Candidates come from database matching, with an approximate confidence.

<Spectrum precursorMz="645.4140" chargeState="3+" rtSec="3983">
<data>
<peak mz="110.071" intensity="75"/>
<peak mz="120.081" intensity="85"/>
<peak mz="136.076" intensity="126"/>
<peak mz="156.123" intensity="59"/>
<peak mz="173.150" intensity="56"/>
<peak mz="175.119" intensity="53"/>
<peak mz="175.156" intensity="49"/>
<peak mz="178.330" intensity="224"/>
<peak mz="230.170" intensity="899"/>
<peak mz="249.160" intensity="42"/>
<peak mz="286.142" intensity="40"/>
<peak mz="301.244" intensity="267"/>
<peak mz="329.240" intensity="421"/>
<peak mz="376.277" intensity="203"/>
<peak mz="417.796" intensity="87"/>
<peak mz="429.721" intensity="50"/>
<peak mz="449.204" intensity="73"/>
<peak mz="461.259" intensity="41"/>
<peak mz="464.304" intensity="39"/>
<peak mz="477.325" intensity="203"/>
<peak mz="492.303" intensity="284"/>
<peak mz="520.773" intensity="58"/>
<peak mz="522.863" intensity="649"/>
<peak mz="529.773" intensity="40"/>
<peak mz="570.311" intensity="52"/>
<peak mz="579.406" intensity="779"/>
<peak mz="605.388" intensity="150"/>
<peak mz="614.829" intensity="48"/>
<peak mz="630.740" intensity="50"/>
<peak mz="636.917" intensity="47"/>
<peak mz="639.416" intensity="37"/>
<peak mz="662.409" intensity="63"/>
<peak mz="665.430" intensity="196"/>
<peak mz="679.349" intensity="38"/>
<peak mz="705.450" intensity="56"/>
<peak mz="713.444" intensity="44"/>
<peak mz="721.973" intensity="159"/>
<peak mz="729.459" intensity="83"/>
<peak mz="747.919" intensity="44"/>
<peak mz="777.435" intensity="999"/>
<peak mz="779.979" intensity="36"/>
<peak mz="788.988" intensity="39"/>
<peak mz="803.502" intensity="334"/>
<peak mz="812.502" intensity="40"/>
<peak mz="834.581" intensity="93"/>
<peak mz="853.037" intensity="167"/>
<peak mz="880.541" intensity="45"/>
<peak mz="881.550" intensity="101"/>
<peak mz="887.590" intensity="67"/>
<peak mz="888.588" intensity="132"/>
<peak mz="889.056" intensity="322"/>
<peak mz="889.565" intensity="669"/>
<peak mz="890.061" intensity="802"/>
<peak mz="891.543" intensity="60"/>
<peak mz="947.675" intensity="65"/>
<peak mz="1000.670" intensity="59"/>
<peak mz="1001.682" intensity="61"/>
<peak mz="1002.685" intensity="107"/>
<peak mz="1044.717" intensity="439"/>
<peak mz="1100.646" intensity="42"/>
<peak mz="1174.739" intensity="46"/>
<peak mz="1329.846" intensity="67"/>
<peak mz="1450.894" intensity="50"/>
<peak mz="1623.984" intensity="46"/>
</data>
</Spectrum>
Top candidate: [TMT6plex]-VYLGDIPLK[TMT6plex]TK[TMT6plex]
Assignment confidence: 99%
PTMs: a TMT 6/10/11-plex tag on the N-terminus, a TMT 6/10/11-plex tag on K9 and a TMT 6/10/11-plex tag on K11 | Chemical formula: C83[13C]12H159N16[15N]3O22 | Precursor mass error: -1.0 ppm | Cleavages seen: 10 of 10 | From protein: Proteasome adapter and scaffold protein ECM29 (ECPAS, Q5VYK3) | Protein's organism: Homo sapiens | Neutral mass: 1933.220 Da | Order not shown by the fragments: none
Fragment ions:
136.076: Imm-Y
230.170: intact tag
286.142: internal LGD
301.244: a1
329.240: b1
376.277: y1
417.796: y3^2
449.204: internal YLGD
464.304: a2
477.325: y2
492.303: b2
522.863: y5^2
579.406: y6^2
605.388: b3
636.917: y7^2
639.416: p-18^3
662.409: b4
665.430: y8^2
721.973: y9^2
729.459: b9^2
777.435: b5
779.979: b10^2
803.502: y10^2
834.581: y3
947.675: y4
1044.717: y5
1100.646: b8
1329.846: y8

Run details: Derived from Homo sapiens. Experimental condition: material: cultured cells. Enzyme: trypsin. MS/MS on Orbitrap Fusion Lumos, fragmentation by HCD.